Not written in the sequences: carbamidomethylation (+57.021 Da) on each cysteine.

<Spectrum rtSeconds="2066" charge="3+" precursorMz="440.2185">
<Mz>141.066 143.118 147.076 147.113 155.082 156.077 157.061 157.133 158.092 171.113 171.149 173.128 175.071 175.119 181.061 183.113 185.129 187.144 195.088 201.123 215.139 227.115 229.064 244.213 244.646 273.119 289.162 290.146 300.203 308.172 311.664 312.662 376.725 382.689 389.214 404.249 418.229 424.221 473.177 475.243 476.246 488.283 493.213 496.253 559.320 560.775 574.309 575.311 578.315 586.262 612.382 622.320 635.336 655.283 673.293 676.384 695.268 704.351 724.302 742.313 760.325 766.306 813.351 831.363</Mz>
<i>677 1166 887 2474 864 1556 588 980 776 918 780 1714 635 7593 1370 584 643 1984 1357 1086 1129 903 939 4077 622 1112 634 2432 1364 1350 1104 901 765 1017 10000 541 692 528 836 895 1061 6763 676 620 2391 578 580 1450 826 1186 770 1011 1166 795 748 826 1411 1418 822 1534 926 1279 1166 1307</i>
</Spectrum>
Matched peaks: 175.12 = y1; 290.15 = y2; 389.21 = y3; 488.28 = y4; 244.65 = y4²⁺; 559.32 = y5; 171.11 = b2; 308.17 = b3; 586.26 = b5; 673.29 = b6; 760.33 = b7; 831.36 = b8; 158.09 = y1-NH3; 273.12 = y2-NH3; 227.12 = b4-H2O²⁺; 655.28 = b6-H2O; 742.31 = b7-H2O; 813.35 = b8-H2O; 143.12 = a2; 147.08 = internal-SS-CO; 157.06 = internal-SS-H2O; 175.07 = internal-SS; 195.09 = internal-GH; 473.18 = internal-GHYD
Possible sequences: {"IGHYDSSAVVDR": "99%"}
Mass error: +1.8 ppm; Cleavages seen: 9 of 11; Species: Entamoeba histolytica; Measured neutral mass: 1317.634 Da; Cleavage: one end was not made by the enzyme; Order not fixed by the main ion series: I1-G2, Y4-D5

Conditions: The analysed material came from Entamoeba histolytica HM-1:IMSS. Sample conditions: strain: HM-1:IMSS; material: trophozoites; genotype: empty vector (pEhEx-HA mock); treatment: DSP crosslinking; medium: BIS medium; extract: anti-HA co-immunoprecipitation eluate. Digested with trypsin. Mass spectrometer: Orbitrap Fusion Lumos.